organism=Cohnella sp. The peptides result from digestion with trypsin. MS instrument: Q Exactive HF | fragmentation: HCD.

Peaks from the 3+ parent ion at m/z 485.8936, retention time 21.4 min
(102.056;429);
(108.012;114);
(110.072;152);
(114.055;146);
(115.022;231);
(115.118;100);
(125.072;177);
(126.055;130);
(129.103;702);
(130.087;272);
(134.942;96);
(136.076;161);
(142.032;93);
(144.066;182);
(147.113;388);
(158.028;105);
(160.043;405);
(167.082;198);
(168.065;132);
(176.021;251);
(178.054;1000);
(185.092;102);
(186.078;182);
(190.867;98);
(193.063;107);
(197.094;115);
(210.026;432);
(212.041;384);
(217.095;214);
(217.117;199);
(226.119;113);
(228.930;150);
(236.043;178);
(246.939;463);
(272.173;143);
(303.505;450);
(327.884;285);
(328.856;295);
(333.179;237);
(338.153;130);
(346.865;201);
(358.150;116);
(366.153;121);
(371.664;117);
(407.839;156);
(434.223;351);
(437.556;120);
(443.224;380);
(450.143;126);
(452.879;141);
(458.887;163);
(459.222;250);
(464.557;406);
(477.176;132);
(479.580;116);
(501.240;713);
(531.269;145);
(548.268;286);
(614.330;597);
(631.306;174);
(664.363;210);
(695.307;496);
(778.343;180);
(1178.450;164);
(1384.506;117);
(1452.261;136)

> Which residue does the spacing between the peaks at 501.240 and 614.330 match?
That is a gap of 113.090, so it matches leucine or isoleucine (L/I) (residue mass 113.084).

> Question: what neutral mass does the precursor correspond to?
Subtract 1.00728 from the m/z and multiply the result by 3: 1454.659 Da.

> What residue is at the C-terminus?
The residue is lysine (K).

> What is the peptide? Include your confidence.
NRTELM(ox)M(ox)NTGEK - 99%

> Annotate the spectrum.
- immonium E, 102.056
- y1-H2O, 129.103
- y1-NH3, 130.087
- y1, 147.113
- y3, 333.179
- y4, 434.223
- prec-CH4SO+++, 464.557
- b4, 501.240
- y5, 548.268
- b5, 614.330
- y6-CH4SO, 631.306
- y6, 695.307
- y7-CH4SO, 778.343

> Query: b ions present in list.
b4 and b5.

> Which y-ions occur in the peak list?
y1, y3, y4, y5 and y6.

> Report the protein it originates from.
Putative aldouronate transport system substrate-binding protein (DFP98_115177, A0A3D9JN80, Cohnella phaseoli), residues 109 to 120; the same sequence is also encoded elsewhere (other genes: 1).

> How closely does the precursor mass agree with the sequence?
The theoretical m/z is 485.8904, which gives an error of +6.6 ppm.